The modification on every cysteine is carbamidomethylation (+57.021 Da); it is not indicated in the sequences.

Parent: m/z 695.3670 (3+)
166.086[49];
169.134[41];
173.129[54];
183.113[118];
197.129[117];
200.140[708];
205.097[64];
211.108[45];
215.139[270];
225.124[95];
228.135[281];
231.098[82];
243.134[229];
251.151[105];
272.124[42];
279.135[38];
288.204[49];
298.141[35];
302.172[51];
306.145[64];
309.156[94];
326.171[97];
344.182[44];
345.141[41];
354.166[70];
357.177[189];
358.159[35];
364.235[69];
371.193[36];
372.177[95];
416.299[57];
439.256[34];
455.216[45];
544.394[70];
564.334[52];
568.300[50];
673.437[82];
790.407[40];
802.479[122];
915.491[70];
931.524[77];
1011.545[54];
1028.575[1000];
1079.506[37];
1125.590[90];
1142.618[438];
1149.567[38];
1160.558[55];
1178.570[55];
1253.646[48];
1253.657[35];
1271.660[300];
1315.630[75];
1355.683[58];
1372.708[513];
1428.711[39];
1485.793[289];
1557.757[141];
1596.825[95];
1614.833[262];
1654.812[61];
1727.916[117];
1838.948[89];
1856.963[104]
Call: NIEIELTENPEEEKKRL - almost certain, 99%
Formula: C89H150N24O33; Monoisotopic mass: 2083.0797 Da; Matched intensity: 78%; Cleavages seen: 14 of 16; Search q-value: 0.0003; Source protein: Probable RNA methyltransferase Y17G7B.18 (Y17G7B.18, Q9U2R0); Taxon: Caenorhabditis elegans; Neutral mass: 2083.079 Da
Interpreted peaks:
- y2 +RL, 288.204
- y3 +K, 416.299
- y4 +K, 544.394
- y5 +E, 673.437
- y6 +E, 802.479
- y7 +E, 931.524
- y8 +P, 1028.575
- y9 +N, 1142.618
- y10 +E, 1271.660
- y11 +T, 1372.708
- y12 +L, 1485.793
- y13 +E, 1614.833
- y14 +I, 1727.916
- y15 +E, 1856.963
- b2 +NI, 228.135
- b3 +E, 357.177
- y8-NH3, 1011.545
- y9-NH3, 1125.590
- y10-H2O, 1253.646
- y11-NH3, 1355.683
- y13-H2O, 1596.825
- y15-H2O, 1838.948
- b2-NH3, 211.108
- a2, 200.140
- internal LT-H2O, 197.129
- internal LT, 215.139
- internal IE-H2O, 225.124
- internal TE, 231.098
- internal IE, 243.134
- internal ELT-H2O, 326.171
- internal ELT, 344.182
- internal TEN, 345.141
- internal EIE-H2O, 354.166
- internal EIE, 372.177

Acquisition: Material from Caenorhabditis elegans was analysed. Recorded for this sample: strain: syp-4::ha(ie29); gfp::cosa-1(meIs8); genotype: HA-tagged SYP-4, GFP-tagged COSA-1; material: meiotic nuclei from germline; time: young adult (48 hours after L1); medium: peptone-enriched nematode growth medium with E. coli OP50; treatment: bait: anti-HA antibody (SYP-4::HA); extract: anti-HA immunoprecipitation, in-gel digestion. Digestion enzyme: chymotrypsin.